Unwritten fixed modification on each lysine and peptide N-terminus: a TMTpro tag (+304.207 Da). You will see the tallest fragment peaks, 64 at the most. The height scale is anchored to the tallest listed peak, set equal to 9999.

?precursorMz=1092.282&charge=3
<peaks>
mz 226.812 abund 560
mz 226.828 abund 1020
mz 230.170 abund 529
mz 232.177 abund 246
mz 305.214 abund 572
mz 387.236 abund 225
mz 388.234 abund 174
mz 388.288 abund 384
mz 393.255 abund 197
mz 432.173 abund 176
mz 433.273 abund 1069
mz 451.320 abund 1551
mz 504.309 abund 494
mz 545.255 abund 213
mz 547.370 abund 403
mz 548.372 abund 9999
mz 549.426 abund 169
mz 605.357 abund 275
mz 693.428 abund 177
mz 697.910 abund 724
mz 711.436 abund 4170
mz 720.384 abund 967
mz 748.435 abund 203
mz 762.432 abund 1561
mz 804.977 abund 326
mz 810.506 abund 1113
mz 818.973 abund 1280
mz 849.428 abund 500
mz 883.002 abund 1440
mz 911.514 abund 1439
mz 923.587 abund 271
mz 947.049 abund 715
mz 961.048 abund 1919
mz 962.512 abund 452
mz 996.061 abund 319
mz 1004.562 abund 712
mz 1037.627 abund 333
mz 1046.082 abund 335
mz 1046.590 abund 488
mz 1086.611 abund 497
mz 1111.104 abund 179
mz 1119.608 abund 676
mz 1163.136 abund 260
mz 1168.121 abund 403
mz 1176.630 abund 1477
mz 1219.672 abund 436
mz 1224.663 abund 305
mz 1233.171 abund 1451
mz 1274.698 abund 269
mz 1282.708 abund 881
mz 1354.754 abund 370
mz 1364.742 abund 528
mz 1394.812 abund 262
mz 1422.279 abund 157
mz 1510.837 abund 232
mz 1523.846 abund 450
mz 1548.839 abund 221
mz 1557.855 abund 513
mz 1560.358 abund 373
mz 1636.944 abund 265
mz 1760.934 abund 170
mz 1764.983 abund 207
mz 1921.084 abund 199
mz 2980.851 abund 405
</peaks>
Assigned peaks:
- cleaved tag, 305.21
- internal STEN, 432.17
- b1, 433.27
- y1, 451.32
- b2, 504.31
- y2, 548.37
- b3, 605.36
- y3-H2O, 693.43
- b7++, 697.91
- y3, 711.44
- b4, 720.38
- b8++, 762.43
- y4, 810.51
- b9++, 818.97
- b5, 849.43
- b10++, 883.00
- b11++, 911.51
- y5, 923.59
- b12++, 961.05
- b6, 962.51
- b13++, 1004.56
- y6, 1037.63
- b14-H2O++, 1046.08
- b14-H2O++ isotope, 1046.59
- precursor-NH3+++, 1086.61
- b15-NH3++, 1111.10
- b15++, 1119.61
- b16-NH3++, 1168.12
- b16++, 1176.63
- b17-NH3++, 1224.66
- b17++, 1233.17
- b18++, 1282.71
- y9, 1354.75
- b7, 1394.81
- y11, 1510.84
- b8, 1523.85
- b9, 1636.94
- b10, 1764.98
- b12, 1921.08
Proposed peptide: QATDELKEIQGVSTENLVYPK (confidence 99%)
Modified residues: only the fixed ones | Theoretical neutral mass: 3273.8278 Da | Matched intensity: 82% | Source protein: Outer membrane beta-barrel domain-containing protein (Bd0829, Q6MPL9) | Residues: 142-162 | Protein's organism: Bdellovibrio bacteriovorus | Measured neutral mass: 3273.824 Da

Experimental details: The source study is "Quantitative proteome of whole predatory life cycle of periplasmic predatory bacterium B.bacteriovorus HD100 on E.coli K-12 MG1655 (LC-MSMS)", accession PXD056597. The sample material stems from Bdellovibrio bacteriovorus HD100. Sample conditions: strain: HD100 and K-12 MG1655; material: cell pellet; genotype: wild type; medium: Ca/HEPES buffer. The protein sample was treated with trypsin for digestion. The data come from Orbitrap Fusion Lumos.